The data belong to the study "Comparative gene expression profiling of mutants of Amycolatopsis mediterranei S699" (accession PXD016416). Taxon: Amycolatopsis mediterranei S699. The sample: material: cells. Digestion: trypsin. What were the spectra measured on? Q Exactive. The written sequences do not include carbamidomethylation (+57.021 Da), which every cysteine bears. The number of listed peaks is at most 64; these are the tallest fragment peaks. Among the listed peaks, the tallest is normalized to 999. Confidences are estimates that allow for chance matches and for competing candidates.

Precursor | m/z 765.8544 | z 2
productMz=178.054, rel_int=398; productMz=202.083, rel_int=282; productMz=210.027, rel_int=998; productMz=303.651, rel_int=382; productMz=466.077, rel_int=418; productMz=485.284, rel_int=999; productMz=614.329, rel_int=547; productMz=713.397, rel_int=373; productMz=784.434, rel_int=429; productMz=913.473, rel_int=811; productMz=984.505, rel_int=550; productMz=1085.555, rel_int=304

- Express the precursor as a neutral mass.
  Evaluating 2 × (m/z − 1.00728) gives 1529.694 Da.

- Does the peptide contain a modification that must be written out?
  No reportable modification.

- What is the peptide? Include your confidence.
  #1 NSDETAEAVEPAAAR | very strong, 99%

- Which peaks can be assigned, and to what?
  * 202.083 = b2
* 485.284 = y5
* 614.329 = y6
* 713.397 = y7
* 784.434 = y8
* 913.473 = y9
* 984.505 = y10
* 1085.555 = y11

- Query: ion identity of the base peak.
  m/z 485.284, ion y5, the last 5 residues (PAAAR), charge 1+.

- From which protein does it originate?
  Phosphoribose diphosphate:decaprenyl-phosphate phosphoribosyltransferase (RAM_01145, A0A9R0U5N5), residues 9 to 23.